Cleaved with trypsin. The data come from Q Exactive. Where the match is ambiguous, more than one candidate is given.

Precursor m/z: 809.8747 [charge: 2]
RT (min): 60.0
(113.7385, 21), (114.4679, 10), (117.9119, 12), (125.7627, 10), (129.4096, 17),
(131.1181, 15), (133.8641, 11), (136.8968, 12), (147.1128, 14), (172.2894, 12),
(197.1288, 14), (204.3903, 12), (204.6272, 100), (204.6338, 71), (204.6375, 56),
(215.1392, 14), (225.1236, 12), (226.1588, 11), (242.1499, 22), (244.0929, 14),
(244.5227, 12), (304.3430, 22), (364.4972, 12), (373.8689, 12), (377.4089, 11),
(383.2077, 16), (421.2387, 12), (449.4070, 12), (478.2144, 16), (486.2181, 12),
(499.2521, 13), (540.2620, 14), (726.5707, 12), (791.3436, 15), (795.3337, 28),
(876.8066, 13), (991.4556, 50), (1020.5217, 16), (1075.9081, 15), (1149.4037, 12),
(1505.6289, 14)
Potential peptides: {"IQQEEPVWMSEDK": 0.99}
PTMs: none; Mass error: +0.2 ppm; Matched intensity: 22%; Bond coverage: 6 of 12; Order taken from the database: I1-Q2, Q3-E4, P6-V7, W8-M9, S10-D12
Identified fragments:
- y8, 991.4556
- y6, 795.3337
- b2, 242.1499
- internal PVW, 383.2077
- y4, 478.2144
- y1, 147.1128
- b4, 499.2521
- b2-NH3, 225.1236